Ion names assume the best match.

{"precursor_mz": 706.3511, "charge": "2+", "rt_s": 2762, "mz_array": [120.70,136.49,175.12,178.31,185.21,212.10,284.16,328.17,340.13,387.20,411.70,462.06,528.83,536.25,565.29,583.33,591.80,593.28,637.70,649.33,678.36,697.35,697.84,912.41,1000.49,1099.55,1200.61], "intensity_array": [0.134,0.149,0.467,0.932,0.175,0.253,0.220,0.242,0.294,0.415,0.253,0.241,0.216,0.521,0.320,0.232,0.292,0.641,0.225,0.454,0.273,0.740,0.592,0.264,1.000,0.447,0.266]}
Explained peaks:
* 175.12 = y1
* 212.10 = b2
* 387.20 = y3
* 591.80 = y10-H2O++
* 649.33 = y11++
* 697.35 = prec-H2O++
* 697.84 = prec-NH3++
* 912.41 = b8
* 1000.49 = y8
* 1099.55 = y9
* 1200.61 = y10
Ranked matches:
- NPTVDTHFLPDR (99%)
Mods: none
Chemical formula: C62H94N18O20
Precursor error: -1.1 ppm
Cleavages seen: 7 of 11

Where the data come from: Organisms in this study: Yarrowia lipolytica and Rhodotorula toruloides. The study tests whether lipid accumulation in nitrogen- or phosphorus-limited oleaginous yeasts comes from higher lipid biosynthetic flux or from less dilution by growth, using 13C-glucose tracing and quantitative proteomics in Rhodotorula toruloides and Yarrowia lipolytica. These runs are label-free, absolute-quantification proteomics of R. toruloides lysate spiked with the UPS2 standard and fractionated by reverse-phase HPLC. Conditions of this sample: strain: IFO0880; material: cells; method: label-free data-dependent acquisition, Orbitrap Fusion Lumos. Cleaved with trypsin. How were the ions fragmented? By HCD.